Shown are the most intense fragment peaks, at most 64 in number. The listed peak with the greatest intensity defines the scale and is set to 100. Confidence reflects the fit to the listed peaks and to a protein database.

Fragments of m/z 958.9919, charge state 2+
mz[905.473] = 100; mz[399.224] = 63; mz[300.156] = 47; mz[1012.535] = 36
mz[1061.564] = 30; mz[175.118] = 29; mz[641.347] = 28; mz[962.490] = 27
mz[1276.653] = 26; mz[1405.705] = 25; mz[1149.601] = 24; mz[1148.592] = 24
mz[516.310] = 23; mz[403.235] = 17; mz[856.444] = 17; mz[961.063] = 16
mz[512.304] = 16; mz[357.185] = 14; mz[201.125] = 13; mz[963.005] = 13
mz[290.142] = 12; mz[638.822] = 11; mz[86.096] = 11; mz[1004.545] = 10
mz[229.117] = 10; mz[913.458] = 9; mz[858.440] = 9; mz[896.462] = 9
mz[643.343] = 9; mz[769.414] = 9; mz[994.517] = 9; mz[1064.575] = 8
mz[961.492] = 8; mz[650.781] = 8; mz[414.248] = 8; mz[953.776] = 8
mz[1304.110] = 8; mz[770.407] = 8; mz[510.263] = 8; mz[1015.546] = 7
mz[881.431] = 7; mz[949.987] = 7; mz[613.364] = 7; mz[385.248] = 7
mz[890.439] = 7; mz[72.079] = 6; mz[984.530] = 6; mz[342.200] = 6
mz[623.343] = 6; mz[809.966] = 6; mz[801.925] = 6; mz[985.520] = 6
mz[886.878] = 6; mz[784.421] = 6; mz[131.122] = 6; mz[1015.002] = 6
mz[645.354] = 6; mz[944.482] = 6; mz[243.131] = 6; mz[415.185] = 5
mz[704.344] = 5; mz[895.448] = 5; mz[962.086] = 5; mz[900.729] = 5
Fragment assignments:
y1 +R	175.118
y2 +D	290.142
y3 +L	403.235
y4 +L	516.310
y5 +E	645.354
y7 +PY	905.473
y8 +V	1004.545
y9 +G	1061.564
y10 +S	1148.592
y11 +Q	1276.653
y11^2+	638.822
y12 +E	1405.705
b2 +DI	229.117
b3 +A	300.156
b4 +V	399.224
b5 +L	512.304
b6 +E	641.347
b7 +Q	769.414
b8 +S	856.444
b9 +G	913.458
b10 +V	1012.535
b6-H2O	623.343
b9-H2O	895.448
b10-H2O	994.517
a2	201.125
a10	984.530
p-H2O^2+	949.987
internal LE	243.131
internal VLE	342.200
V immonium	72.079
L/I immonium	86.096
y10 iso1	1149.601
Leading candidate: DIAVLEQSGVPYELLDR [99%]
Modified residues: none | Calculated monoisotopic mass: 1915.9891 Da | Explained intensity: 71% | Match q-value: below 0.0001 | Taxon: Pseudomonas putida | Measured neutral mass: 1915.969 Da

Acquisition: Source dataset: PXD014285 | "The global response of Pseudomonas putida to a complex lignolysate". Sample: Pseudomonas putida KT2440. The peptides come from proteins digested with trypsin. Instrument for these spectra: 6550 iFunnel Q-TOF LC/MS.